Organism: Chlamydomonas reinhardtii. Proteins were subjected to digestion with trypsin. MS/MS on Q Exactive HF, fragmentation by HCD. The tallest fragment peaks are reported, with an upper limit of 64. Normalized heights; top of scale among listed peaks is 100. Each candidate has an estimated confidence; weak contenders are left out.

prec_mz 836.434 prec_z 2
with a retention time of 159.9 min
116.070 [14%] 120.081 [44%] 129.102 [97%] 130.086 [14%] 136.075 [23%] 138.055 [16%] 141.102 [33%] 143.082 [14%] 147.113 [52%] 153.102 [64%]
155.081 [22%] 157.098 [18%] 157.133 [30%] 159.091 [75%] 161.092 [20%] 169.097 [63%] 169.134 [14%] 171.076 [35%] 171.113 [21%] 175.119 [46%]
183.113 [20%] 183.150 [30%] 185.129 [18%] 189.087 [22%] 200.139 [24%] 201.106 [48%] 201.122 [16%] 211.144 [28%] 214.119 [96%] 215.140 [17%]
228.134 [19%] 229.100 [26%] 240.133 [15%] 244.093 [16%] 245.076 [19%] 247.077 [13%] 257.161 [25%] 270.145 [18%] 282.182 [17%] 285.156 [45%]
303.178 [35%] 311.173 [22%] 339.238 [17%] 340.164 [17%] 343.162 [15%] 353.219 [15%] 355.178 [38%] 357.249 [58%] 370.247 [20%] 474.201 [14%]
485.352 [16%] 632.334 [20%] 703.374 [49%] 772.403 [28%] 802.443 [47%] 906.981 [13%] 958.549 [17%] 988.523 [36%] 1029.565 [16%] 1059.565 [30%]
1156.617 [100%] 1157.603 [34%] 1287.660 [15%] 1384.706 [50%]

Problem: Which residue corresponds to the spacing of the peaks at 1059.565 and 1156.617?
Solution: A difference of 97.052 is observed; it matches proline (P), residue mass 97.053.

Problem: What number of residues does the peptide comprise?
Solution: Length: 15 residues.

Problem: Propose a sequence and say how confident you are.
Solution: {"TSVPMPAWVASLEQR": "secure, 99%"}

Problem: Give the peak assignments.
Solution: 159.091 = imm. W, 161.092 = a2, 171.076 = b2-H2O, 175.119 = y1, 189.087 = b2, 270.145 = b3-H2O, 303.178 = y2, 355.178 = int. PAW, 632.334 = y5, 703.374 = y6, 802.443 = y7, 988.523 = y8, 1059.565 = y9, 1156.617 = y10, 1287.660 = y11, 1384.706 = y12